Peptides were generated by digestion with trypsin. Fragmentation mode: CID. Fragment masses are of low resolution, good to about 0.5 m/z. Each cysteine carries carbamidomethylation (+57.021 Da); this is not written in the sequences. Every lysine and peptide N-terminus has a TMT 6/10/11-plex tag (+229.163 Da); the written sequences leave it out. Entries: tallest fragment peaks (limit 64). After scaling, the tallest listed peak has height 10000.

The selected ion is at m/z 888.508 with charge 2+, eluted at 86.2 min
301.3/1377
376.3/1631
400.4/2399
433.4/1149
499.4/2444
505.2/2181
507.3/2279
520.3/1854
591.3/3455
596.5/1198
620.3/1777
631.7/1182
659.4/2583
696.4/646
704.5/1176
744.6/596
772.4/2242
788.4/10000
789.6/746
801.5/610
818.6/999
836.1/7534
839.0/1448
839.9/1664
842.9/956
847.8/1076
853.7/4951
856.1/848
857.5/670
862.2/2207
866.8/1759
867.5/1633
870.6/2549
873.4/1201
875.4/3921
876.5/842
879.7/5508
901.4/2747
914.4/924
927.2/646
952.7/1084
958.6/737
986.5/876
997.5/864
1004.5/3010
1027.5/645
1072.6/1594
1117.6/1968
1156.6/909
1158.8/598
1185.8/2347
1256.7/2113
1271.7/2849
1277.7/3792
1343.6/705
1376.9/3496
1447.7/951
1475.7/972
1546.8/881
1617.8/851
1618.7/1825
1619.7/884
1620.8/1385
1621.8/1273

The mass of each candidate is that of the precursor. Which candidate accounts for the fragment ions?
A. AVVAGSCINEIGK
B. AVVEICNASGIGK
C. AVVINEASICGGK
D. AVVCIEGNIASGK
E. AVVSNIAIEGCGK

Which one? D, AVVCIEGNIASGK.

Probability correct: 0.99
Annotated peaks: 376.3 -> y1, 433.4 -> y2, 520.3 -> y3, 591.3 -> y4, 704.5 -> y5, 818.6 -> y6, 875.4 -> y7, 1004.5 -> y8, 1117.6 -> y9, 1277.7 -> y10, 1376.9 -> y11, 1475.7 -> y12, 301.3 -> b1, 400.4 -> b2, 499.4 -> b3, 659.4 -> b4, 772.4 -> b5, 901.4 -> b6, 958.6 -> b7, 1072.6 -> b8, 1185.8 -> b9, 1256.7 -> b10, 1343.6 -> b11, 801.5 -> y6-NH3, 857.5 -> y7-H2O, 986.5 -> y8-H2O, 744.6 -> a5, 879.7 -> parent-H2O(2+), 876.5 -> y7 isotope